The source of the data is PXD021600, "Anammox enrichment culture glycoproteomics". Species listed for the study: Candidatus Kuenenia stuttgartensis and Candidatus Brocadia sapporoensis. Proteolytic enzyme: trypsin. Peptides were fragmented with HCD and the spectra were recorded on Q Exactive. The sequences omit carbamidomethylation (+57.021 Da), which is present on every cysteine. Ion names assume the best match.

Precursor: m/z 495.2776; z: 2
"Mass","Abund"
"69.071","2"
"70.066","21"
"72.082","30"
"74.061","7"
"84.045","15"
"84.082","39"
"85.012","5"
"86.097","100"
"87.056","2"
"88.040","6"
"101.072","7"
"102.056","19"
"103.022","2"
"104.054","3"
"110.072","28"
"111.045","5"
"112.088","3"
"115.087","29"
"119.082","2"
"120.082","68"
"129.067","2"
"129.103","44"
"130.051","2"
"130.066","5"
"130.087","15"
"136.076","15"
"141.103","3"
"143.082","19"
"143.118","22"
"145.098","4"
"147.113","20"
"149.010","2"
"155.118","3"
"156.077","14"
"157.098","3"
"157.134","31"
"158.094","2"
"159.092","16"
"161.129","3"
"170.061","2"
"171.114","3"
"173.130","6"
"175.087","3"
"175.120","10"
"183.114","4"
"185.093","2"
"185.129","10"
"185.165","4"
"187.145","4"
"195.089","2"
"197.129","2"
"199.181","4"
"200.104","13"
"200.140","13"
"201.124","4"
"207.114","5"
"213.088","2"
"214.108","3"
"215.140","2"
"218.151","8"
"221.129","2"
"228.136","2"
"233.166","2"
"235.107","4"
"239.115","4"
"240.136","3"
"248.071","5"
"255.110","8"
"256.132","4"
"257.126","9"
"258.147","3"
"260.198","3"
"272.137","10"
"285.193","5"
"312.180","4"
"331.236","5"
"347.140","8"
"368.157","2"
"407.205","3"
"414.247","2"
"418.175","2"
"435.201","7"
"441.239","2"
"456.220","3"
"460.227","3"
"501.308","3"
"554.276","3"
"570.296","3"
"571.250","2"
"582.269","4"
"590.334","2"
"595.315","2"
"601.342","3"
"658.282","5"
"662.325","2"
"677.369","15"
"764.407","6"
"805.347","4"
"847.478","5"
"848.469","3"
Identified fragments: 147.113: y1; 218.151: y2; 331.236: y3; 590.334: y5; 677.369: y6; 847.478: y8; 143.082: b2; 200.104: b3; 129.103: y1-H2O; 130.087: y1-NH3; 200.140: y2-H2O; 201.124: y2-NH3; 115.087: a2; 240.136: int(GIS-H2O); 258.147: int(GIS); 347.140: int(SCV); 418.175: int(GISC); 460.227: int(ISCV); 72.082: imm(V); 84.082: imm(K-NH3); 86.097: imm(L/I)
Peptide: AAGISCVIAK 0.99
Modifications: only the fixed ones; Theoretical neutral mass: 988.5376 Da; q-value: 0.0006; Organism: Kuenenia stuttgartiensis